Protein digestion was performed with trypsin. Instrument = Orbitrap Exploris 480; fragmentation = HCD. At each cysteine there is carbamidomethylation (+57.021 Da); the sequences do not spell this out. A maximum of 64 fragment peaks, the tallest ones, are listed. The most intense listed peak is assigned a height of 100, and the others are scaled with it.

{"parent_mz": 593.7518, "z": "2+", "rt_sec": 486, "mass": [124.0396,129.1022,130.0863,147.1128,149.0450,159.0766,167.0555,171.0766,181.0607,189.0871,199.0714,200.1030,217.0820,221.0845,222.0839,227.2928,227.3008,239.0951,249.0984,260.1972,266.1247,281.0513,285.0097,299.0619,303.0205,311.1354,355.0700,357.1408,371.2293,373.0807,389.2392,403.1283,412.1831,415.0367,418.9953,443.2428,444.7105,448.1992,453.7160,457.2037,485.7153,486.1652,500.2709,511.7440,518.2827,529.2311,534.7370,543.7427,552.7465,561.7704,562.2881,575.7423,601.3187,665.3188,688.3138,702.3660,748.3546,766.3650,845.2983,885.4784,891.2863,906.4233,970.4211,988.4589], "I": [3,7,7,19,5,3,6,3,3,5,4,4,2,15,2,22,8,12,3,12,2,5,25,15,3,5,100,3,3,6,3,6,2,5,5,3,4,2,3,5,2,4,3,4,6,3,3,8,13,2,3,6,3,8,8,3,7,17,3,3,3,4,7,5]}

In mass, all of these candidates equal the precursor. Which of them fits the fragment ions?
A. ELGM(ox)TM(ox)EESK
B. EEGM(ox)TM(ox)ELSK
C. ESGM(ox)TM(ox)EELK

(C)
b and y ions that find a matching peak: 2 for A, 2 for B and 11 for C.

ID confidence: confident, 99%
Fragment ions:
| m/z | ion |
|---|---|
| 129.10 | y1-H2O |
| 130.09 | y1-NH3 |
| 147.11 | y1 |
| 189.09 | a2 |
| 199.07 | b2-H2O |
| 217.08 | b2 |
| 260.20 | y2 |
| 357.14 | b4-CH4SO |
| 371.23 | y3-H2O |
| 389.24 | y3 |
| 403.13 | b4-H2O |
| 448.20 | y7-H2O^2 |
| 453.72 | y8-CH4SO^2 |
| 457.20 | y7^2 |
| 485.72 | y8^2 |
| 500.27 | y4-H2O |
| 518.28 | y4 |
| 529.23 | y9^2 |
| 601.32 | y5-CH4SO |
| 665.32 | y5 |
| 702.37 | y6-CH4SO |
| 748.35 | y6-H2O |
| 766.37 | y6 |
| 906.42 | y8-CH4SO |
| 970.42 | y8 |